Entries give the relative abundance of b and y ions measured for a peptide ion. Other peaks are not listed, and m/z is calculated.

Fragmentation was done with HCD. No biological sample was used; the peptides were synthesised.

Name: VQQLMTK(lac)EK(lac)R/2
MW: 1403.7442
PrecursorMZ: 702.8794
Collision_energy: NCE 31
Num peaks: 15
175.1190 509 y1
228.1343 561 b2
356.1928 263 b3
375.2350 166 y2
403.2243 5 y5^2
469.2769 110 b4
504.2776 168 y3
600.3174 16 b5
704.3937 999 y4
805.4414 358 y5
901.4811 57 b7
936.4819 500 y6
1030.5238 5 b8
1049.5659 276 y7
1177.6245 348 y8

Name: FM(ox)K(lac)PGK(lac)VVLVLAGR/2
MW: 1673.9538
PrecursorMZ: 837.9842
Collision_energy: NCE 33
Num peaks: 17
175.1190 55 y1
232.1404 27 y2
295.1111 140 b2
303.1775 41 y3
416.2616 86 y4
495.2272 143 b3
515.3300 32 y5
590.8743 66 y11^2
628.4141 66 y6
690.9323 97 y12^2
727.4825 97 y7
826.5509 112 y8
849.4175 15 b6
1026.6670 39 y9
1083.6885 79 y10
1180.7412 999 y11
1380.8573 142 y12

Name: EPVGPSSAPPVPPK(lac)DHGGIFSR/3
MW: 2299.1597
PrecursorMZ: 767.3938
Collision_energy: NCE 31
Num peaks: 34
175.1190 267 y1
227.1026 44 b2
262.1510 18 y2
290.1661 6 y5^2
326.1711 107 b3
383.1925 53 b4
444.7198 10 y8^2
480.2453 39 b5
544.7778 42 y9^2
567.2773 6 b6
593.3042 59 y10^2
636.3464 108 y6
641.8306 999 y11^2
654.3093 72 b7
691.3647 58 y12^2
725.3464 241 b8
739.8912 54 y13^2
764.3881 42 b15^2
773.4053 89 y7
788.4175 553 y14^2
822.3992 6 b9
823.9361 102 y15^2
861.4283 24 b17^2
867.4521 19 y16^2
888.4323 16 y8
919.4520 4 b10
959.4945 36 y18^2
988.0052 80 y19^2
1018.5204 90 b11
1088.5483 6 y9
1185.6011 85 y10
1212.6259 15 b13
1282.6538 255 y11
1381.7223 23 y12

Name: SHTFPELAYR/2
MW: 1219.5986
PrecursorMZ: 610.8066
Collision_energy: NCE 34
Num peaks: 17
175.1190 118 y1
225.0982 999 b2
326.1459 267 b3
338.1823 19 y2
350.1585 7 b6^2
374.7030 21 y6^2
409.2194 34 y3
473.2143 26 b4
522.3035 136 y4
567.2905 31 y9^2
651.3461 33 y5
699.3097 9 b6
748.3988 743 y6
812.3937 5 b7
883.4308 5 b8
895.4672 560 y7
996.5149 867 y8

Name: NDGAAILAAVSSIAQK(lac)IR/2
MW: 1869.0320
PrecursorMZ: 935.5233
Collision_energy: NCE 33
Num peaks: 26
175.1190 136 y1
230.0771 159 b2
287.0986 160 b3
288.2030 50 y2
358.1357 237 b4
429.1729 332 b5
488.3191 74 y3
542.2569 146 b6
616.3777 84 y4
655.3409 34 b7
687.4148 185 y5
726.3781 43 b8
797.4152 49 b9
800.4988 97 y6
887.5309 245 y7
896.4836 25 b10
974.5629 647 y8
983.5156 6 b11
1073.6313 500 y9
1144.6685 712 y10
1215.7056 899 y11
1328.7897 999 y12
1441.8737 280 y13
1512.9108 159 y14
1583.9479 16 y15
1640.9694 5 y16

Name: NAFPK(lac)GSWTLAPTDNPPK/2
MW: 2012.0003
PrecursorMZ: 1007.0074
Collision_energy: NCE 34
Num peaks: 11
147.1128 164 y1
186.0873 301 b2
244.1656 344 y2
333.1557 458 b3
341.2183 999 y3
455.2613 195 y4
768.3887 960 y7
839.4258 225 y8
840.9332 150 y15^2
1053.5575 253 y10
1239.6368 201 y11

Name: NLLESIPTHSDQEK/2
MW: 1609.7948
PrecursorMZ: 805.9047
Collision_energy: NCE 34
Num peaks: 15
147.1128 162 y1
228.1343 470 b2
341.2183 251 b3
404.2140 39 y3
470.2609 55 b4
471.2198 58 y8^2
519.2409 72 y4
606.2729 135 y5
743.3318 139 y6
844.3795 58 y7
941.4323 999 y8
1054.5164 183 y9
1141.5483 170 y10
1270.5909 172 y11
1383.6750 163 y12

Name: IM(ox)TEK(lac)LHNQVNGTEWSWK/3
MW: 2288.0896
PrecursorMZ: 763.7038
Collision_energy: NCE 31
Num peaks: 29
147.1128 444 y1
261.1267 504 b2
333.1921 322 y2
362.1744 140 b3
420.2242 308 y3
491.2170 44 b4
504.2327 23 y8^2
528.2631 93 b8^2
592.2924 87 b9^2
606.3035 252 y4
641.8267 9 b10^2
735.3461 42 y5
743.3471 412 y12^2
799.8892 19 y13^2
836.3937 41 y6
893.4152 223 y7
899.9472 100 y14^2
941.4761 6 b7
964.4685 312 y15^2
1007.4581 494 y8
1014.9923 999 y16^2
1055.5190 25 b8
1088.5100 101 y17^2
1106.5265 135 y9
1183.5776 77 b9
1234.5851 66 y10
1348.6281 42 y11
1598.7710 70 y13
1798.8871 12 y14

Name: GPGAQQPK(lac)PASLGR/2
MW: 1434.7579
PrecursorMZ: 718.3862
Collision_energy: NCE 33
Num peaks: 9
155.0815 95 b2
175.1190 764 y1
212.1030 114 b3
232.1404 999 y2
283.1401 99 b4
345.2245 172 y3
411.1987 177 b5
432.2565 645 y4
600.3464 174 y6

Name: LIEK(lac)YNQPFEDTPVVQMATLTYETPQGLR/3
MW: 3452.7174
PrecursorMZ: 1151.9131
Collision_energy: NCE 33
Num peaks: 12
175.1190 999 y1
227.1754 233 b2
288.2030 189 y2
570.3358 600 y5
671.3835 568 y6
800.4261 379 y7
961.4989 364 b7
963.4894 939 y8
1064.5371 788 y9
1177.6212 400 y10
1278.6688 356 y11
1349.7059 432 y12